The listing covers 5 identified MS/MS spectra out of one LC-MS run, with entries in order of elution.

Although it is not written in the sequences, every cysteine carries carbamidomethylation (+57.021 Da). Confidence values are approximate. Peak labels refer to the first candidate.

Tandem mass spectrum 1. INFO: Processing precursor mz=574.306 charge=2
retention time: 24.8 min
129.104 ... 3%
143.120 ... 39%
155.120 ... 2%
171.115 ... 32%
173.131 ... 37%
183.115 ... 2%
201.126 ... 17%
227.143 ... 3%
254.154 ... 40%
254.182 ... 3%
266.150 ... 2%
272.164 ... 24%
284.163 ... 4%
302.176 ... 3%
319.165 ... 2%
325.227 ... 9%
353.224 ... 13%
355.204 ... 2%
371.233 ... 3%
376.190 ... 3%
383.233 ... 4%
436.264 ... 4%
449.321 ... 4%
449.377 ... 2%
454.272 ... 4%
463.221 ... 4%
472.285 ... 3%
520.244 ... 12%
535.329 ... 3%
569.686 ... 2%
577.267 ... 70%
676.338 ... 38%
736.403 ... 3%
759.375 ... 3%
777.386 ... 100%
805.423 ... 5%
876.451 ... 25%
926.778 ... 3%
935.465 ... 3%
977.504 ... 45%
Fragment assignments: 319.17 y3, 376.19 y4, 463.22 y5, 520.24 y6, 577.27 y7, 676.34 y8, 777.39 y9, 876.45 y10, 977.50 y11, 171.12 b2, 272.16 b3, 371.23 b4, 472.29 b5, 129.10 y1-18, 759.38 y9-18, 254.15 b3-18, 353.22 b4-18, 454.27 b5-18, 143.12 a2, 173.13 VT-28 internal, 183.12 VT-18 internal, 201.13 VT internal, 284.16 TVT-18 internal, 302.18 TVT internal
Call: AVTVTVGGSGGDK
Assignment confidence: 99%
Lower-ranked matches: nothing close

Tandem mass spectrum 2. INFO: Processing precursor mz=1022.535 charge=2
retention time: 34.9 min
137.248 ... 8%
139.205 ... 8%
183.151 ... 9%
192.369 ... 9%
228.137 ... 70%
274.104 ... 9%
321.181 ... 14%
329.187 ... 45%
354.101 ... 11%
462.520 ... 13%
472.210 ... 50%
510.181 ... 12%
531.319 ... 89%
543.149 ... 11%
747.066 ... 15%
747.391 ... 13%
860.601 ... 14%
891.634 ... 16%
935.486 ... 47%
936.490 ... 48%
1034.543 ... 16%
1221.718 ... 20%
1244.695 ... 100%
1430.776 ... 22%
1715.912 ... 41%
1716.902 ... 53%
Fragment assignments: 321.18 y3, 531.32 y5, 747.39 y7, 935.49 y9, 1034.54 y10, 1244.70 y12, 1430.78 y14, 1715.91 y17, 228.14 b2, 329.19 b3, 472.21 PTSGE internal, 936.49 y9+i, 1716.90 y17+i
Call: VQTPTSGEPLVSTSEPLSSK
Assignment confidence: 90%
Lower-ranked matches: nothing close

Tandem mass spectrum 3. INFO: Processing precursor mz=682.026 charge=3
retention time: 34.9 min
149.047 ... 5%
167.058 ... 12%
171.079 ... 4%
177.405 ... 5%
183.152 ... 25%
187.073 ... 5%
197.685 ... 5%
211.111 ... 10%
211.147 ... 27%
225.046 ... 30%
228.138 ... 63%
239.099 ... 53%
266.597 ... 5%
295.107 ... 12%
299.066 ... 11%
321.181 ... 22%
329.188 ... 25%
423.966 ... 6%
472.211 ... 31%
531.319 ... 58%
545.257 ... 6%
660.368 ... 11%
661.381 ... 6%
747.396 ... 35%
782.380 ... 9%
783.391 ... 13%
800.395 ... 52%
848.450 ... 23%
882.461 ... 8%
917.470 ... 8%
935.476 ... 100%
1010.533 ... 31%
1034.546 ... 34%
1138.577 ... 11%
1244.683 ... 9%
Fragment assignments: 321.18 y3, 531.32 y5, 660.37 y6, 747.40 y7, 848.45 y8, 935.48 y9, 1034.55 y10, 1244.68 y12, 228.14 b2, 329.19 b3, 800.40 b8, 1010.53 b10, 917.47 y9-18, 211.11 b2-17, 782.38 b8-18, 183.15 PL-28 internal, 187.07 GE internal, 211.15 PL internal, 472.21 PTSGE internal
Call: VQTPTSGEPLVSTSEPLSSK
Assignment confidence: 99%
Lower-ranked matches: nothing close

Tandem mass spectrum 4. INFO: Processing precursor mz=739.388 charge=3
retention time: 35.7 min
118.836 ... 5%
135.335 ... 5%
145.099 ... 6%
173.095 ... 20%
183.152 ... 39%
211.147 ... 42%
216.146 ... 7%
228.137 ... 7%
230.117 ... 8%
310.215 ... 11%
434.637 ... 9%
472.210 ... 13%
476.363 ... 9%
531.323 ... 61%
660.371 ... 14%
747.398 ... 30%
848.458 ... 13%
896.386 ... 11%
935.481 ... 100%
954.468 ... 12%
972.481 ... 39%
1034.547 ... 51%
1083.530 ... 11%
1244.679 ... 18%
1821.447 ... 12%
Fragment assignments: 531.32 y5, 660.37 y6, 747.40 y7, 848.46 y8, 935.48 y9, 1034.55 y10, 1244.68 y12, 173.10 b2, 972.48 b10, 954.47 b10-18, 145.10 a2, 183.15 PL-28 internal, 211.15 PL internal, 228.14 VQ internal, 230.12 QT internal, 310.22 PLV internal, 472.21 PTSGE internal
Call: TAVQTPTSGEPLVSTSEPLSSK
Assignment confidence: 90%
Lower-ranked matches: nothing close

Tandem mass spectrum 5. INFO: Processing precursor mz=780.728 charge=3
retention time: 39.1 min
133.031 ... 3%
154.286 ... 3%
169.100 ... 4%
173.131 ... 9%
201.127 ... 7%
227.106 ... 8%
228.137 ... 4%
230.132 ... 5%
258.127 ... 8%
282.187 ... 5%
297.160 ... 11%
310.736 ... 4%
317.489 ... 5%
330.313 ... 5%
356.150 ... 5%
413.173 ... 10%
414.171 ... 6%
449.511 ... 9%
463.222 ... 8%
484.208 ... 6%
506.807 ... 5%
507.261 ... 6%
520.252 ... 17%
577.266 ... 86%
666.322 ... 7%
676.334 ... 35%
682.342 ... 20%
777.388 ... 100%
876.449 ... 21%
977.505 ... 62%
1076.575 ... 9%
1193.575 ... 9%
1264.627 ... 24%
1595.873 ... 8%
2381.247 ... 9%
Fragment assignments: 463.22 y5, 577.27 y7, 676.33 y8, 777.39 y9, 876.45 y10, 977.51 y11, 1076.58 y12, 258.13 b2, 682.34 b7, 1193.58 b12, 230.13 a2, 169.10 PA internal, 173.13 VT-28 internal, 201.13 VT internal, 227.11 PE internal, 228.14 QV internal, 297.16 PAQ internal, 356.15 PEE internal, 413.17 PEEG internal, 484.21 PEEGA internal
Call: AWAGPAQVPEEGAVTVTVGGSGGDK
Assignment confidence: 90%
Lower-ranked matches: nothing close

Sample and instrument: Sample species: Homo sapiens. The fragments were produced by HCD.